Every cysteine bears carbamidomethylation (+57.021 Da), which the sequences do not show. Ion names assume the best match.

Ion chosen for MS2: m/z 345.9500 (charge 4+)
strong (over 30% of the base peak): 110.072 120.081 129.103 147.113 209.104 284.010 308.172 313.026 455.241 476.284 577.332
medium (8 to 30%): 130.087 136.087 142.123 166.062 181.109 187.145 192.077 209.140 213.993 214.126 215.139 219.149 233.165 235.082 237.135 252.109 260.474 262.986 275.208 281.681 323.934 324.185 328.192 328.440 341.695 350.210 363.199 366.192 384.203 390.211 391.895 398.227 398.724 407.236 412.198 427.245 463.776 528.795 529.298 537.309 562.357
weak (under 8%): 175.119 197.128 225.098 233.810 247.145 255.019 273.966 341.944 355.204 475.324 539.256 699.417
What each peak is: 147.113 [y1 +K], 275.208 [y2 +K], 475.324 [y4 +SL], 562.357 [y5 +S], 281.681 [y5++], 699.417 [y6 +H], 350.210 [y6++], 233.810 [y6+++], 407.236 [y7++ +N], 463.776 [y8++ +L], 537.309 [y9++ +F], 328.192 [y11++++ +HV], 209.104 [b2 +AH], 308.172 [b3 +V], 455.241 [b4 +F], 129.103 [y1-H2O], 130.087 [y1-NH3], 398.227 [y7-H2O++], 398.724 [y7-NH3++], 528.795 [y9-NH3++], 181.109 [a2], 427.245 [a4], 341.695 [p-NH3++++], 209.140 [internal HV-CO], 219.149 [internal VF-CO], 225.098 [internal HS], 237.135 [internal HV], 247.145 [internal VF], 252.109 [internal NH], 384.203 [internal HVF], 110.072 [Imm-H], 120.081 [Imm-F], 328.440 [y11++++ isotope], 341.944 [p-NH3++++ isotope], 529.298 [y9-NH3++ isotope]
What it could be:
* AHVFLNHSSLKK [99%]
Modifications: none; Chemical formula: C63H101N19O16; Mass error: +2.5 ppm; Share of listed intensity explained: 61%; Backbone bonds with an ion: 10 of 11; Organism: Homo sapiens; Observed mass: 1379.771 Da; Stretches of unproven order: S9-L10

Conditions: Material from Homo sapiens was analysed. Fragmentation was done with HCD.